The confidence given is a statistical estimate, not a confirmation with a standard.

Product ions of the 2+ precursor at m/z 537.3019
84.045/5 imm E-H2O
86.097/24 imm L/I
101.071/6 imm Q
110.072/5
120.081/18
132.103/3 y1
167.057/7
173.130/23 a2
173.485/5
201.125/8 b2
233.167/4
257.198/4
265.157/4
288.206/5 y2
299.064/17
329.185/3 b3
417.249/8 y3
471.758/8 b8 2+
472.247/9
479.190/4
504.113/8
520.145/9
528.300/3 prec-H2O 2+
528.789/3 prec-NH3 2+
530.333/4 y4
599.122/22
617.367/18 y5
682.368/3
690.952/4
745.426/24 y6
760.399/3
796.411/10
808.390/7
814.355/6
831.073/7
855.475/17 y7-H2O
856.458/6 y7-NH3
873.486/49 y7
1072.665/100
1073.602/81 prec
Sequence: SIQQSIERL
Estimated confidence: firm
Modified residues: none
Formula: C45H80N14O16
Error: +1.5 ppm
Share of listed intensity explained: 54%
Cleavages seen: 7 of 8
Source protein: NHP2-like protein 1 (SNU13, P55769)
Residues: 118-126
Organism: Homo sapiens
Precursor neutral mass: 1072.589 Da

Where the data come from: Species: Homo sapiens. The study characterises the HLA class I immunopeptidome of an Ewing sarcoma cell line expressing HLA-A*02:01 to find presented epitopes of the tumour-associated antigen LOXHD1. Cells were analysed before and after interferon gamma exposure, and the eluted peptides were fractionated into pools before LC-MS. HLA-I complexes from SK-N-MC/HLA-A*02:01 cells were immunoprecipitated (bb7.2 then w6/32) and acid-eluted. Peptides were fractionated on monolithic C18 RP-HPLC into pools, then analysed label-free on an Orbitrap Fusion. The sample: run type: fraction series; strain: SK-N-MC expressing HLA-A*02:01; material: cells; health: Ewing sarcoma; treatment: untreated; extract: HLA class I peptides (bb7.2 immunoprecipitation); fraction: 1. The spectra come from peptides that were not subjected to protease digestion. Which instrument? Orbitrap Fusion.